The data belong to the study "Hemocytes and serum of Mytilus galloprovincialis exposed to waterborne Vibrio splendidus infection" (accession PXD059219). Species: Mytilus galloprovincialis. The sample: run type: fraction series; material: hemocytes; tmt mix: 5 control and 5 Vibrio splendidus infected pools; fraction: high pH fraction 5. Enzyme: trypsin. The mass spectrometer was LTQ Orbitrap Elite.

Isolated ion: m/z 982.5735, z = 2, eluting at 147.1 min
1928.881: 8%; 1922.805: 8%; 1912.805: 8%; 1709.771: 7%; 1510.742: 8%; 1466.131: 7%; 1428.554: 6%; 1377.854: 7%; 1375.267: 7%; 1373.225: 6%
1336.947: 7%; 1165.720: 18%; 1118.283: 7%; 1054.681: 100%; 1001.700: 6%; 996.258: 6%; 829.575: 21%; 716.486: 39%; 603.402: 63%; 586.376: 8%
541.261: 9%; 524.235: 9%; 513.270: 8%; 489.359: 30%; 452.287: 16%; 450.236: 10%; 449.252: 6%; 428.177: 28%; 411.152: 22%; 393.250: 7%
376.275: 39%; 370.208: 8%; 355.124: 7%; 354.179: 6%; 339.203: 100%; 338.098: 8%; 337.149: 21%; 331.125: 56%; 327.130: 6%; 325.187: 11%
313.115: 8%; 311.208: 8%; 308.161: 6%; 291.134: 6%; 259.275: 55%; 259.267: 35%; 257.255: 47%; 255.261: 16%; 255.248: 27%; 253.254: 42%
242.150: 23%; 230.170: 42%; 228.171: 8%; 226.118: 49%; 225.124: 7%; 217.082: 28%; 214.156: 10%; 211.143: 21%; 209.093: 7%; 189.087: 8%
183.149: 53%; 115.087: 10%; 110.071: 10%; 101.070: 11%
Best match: TDNPIQLQPQLINLK(tmt)
Confidence: 0.99
Not ruled out: none
Modifications: a TMT 6/10/11-plex tag on K15 | Elemental formula: C85[13C]4H151N22[15N]O26 | Share of listed intensity explained: 54% | Protein: Integrin beta (MGAL_10B081460, A0A8B6DS00) | Position in protein: 101-115 | Organism: Mytilus galloprovincialis | Residues whose order the peaks leave open: T1-D2, Q6-Q8, P9-Q10
Interpreted peaks:
376.28	y1
489.36	y2
603.40	y3
716.49	y4
829.58	y5
1054.68	y7
217.08	b2
331.13	b3
428.18	b4
541.26	b5
586.38	y3-NH3
1165.72	y8-NH3
313.12	b3-H2O
411.15	b4-NH3
524.24	b5-NH3
189.09	a2
513.27	a5
325.19	int(NPI)
327.13	int(DNP)
339.20	int(PIQ)
354.18	int(QPQ)
370.21	int(QLQ)
452.29	int(PIQL)
101.07	Imm-Q
230.17	tag ion